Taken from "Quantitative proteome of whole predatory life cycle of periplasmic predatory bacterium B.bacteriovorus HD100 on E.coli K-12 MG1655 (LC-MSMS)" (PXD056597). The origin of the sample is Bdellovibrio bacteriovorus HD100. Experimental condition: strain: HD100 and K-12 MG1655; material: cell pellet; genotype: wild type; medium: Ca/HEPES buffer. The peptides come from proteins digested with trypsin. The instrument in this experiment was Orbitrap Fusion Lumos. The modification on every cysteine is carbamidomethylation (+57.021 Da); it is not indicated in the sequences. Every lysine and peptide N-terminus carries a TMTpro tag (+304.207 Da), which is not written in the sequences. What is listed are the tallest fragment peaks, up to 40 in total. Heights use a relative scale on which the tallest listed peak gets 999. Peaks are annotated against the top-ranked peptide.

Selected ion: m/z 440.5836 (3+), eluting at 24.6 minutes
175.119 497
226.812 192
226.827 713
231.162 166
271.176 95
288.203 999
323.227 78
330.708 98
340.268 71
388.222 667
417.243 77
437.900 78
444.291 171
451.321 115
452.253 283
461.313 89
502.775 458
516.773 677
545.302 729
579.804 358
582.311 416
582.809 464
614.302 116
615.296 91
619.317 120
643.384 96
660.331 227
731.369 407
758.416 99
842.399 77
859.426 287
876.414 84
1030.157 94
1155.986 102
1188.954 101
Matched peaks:
mz,ion
175.119,y1
288.203,y2
417.243,y3
545.302,y4
660.331,y5
731.369,y6
859.426,y7
461.313,b1
231.162,b1^2
330.708,b3^2
388.222,b4^2
452.253,b5^2
516.773,b6^2
271.176,y2-17
842.399,y7-17
643.384,b3-17
758.416,b4-17
Assignment: RQADQEIR
Reliability: confident
PTMs: only the fixed ones | Monoisotopic mass: 1318.7278 Da | Share of listed intensity explained: 59% | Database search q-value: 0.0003 | Order not shown by the fragments: none